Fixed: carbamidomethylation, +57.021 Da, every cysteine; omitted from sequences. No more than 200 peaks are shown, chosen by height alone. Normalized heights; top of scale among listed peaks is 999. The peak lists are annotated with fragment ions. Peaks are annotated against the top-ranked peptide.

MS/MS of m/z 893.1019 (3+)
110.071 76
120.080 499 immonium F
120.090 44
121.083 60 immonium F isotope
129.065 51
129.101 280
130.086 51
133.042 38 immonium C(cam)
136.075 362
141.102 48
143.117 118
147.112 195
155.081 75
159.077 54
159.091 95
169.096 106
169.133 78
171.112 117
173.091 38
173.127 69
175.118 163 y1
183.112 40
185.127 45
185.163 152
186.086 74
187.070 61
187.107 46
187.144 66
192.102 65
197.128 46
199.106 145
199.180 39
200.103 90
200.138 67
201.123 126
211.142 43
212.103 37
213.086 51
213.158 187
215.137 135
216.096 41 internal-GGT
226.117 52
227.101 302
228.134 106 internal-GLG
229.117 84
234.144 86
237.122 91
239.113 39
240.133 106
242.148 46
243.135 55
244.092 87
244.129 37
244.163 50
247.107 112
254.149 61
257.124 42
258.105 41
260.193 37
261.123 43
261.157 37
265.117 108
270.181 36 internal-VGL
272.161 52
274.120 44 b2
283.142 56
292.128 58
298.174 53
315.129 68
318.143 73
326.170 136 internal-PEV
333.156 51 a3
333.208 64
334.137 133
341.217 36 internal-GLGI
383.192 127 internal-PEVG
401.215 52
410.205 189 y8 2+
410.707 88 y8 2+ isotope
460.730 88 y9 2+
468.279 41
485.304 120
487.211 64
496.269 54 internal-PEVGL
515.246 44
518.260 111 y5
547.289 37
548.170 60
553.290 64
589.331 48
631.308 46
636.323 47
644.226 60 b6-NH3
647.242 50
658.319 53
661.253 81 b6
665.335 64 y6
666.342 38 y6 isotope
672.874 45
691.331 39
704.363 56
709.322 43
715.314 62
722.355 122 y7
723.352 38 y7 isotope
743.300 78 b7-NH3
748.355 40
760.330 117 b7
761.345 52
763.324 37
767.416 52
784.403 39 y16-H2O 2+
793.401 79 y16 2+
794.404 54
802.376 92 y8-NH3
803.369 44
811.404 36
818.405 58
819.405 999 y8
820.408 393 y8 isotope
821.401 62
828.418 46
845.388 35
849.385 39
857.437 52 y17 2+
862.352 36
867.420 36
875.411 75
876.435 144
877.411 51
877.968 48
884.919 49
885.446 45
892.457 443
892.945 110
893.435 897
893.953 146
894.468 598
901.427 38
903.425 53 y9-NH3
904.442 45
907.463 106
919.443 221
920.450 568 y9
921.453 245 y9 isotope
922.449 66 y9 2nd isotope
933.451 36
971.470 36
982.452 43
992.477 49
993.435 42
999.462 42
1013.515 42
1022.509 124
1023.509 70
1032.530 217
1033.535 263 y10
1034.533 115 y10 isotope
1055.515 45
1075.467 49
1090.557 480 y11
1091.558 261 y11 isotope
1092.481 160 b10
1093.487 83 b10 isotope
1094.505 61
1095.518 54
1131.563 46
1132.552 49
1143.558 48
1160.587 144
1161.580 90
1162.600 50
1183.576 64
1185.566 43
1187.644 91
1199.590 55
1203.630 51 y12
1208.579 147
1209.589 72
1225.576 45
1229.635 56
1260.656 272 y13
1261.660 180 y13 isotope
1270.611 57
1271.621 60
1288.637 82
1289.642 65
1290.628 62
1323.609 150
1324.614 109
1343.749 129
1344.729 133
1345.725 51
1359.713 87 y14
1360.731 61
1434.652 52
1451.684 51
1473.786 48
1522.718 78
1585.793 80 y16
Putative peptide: ICSDNAVFGQPEVGLGITPGFGGTQR - confident
Modified residues: only the fixed ones
Precursor mass error: -4.8 ppm
Matched intensity: 35%
Backbone bonds with an ion: 16 of 25
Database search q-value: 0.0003
Neutral mass: 2676.284 Da

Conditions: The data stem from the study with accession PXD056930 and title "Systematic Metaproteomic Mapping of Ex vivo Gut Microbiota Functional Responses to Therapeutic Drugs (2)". Conditions of this sample: organism: human gut metagenome; material: feces (ex vivo cultured gut microbiota). Digested with trypsin. The measurements used Orbitrap Exploris 480 as the mass spectrometer and HCD for fragmentation.